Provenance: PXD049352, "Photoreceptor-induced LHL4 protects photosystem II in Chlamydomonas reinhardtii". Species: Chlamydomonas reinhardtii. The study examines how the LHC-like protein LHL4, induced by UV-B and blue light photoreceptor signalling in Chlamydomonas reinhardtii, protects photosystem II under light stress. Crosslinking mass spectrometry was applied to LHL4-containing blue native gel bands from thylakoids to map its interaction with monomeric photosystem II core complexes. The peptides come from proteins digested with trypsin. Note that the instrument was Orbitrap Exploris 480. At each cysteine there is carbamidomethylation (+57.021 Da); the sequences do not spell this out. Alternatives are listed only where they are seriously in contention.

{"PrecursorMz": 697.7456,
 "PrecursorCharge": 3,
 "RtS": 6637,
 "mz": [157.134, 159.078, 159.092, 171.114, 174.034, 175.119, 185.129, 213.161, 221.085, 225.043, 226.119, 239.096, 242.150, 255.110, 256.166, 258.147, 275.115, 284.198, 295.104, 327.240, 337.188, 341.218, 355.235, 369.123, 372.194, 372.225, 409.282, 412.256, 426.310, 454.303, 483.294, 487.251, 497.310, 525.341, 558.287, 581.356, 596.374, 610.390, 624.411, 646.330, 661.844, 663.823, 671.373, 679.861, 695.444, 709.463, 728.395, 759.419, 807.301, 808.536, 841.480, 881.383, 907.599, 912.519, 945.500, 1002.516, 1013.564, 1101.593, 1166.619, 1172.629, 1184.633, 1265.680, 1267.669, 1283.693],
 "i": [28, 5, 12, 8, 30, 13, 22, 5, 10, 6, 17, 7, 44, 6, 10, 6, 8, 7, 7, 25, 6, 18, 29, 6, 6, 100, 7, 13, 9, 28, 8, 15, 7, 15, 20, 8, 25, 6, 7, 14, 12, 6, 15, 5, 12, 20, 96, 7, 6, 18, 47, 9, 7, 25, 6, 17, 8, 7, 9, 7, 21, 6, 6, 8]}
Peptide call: LAGLVAALVVGNTALGLADPQK, very high
Mods: none | Monoisotopic mass: 2090.2099 Da | Error: +2.4 ppm | Intensity explained: 71% | Backbone bonds with an ion: 17 of 21 | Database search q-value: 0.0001 | Protein: SET domain-containing protein (CHLRE_08g368700v5, A0A2K3DH51) | Location: 249-270 | Measured neutral mass: 2090.215 Da
Peaks accounted for:
a2	157.134
internal GL	171.114
b2	185.129
internal LV	213.161
internal PQ	226.119
b3	242.150
internal AAL	256.166
y2-NH3	258.147
internal LVA	284.198
a4	327.240
internal AGLV	341.218
b4	355.235
y3	372.225
a5	426.310
b5	454.303
y4	487.251
b6	525.341
y5	558.287
b7	596.374
y6	671.373
b8	709.463
y7	728.395
b9	808.536
y8	841.480
b10	907.599
y9	912.519
y10	1013.564
y12-H2O	1166.619
y12	1184.633
y13-H2O	1265.680
y13	1283.693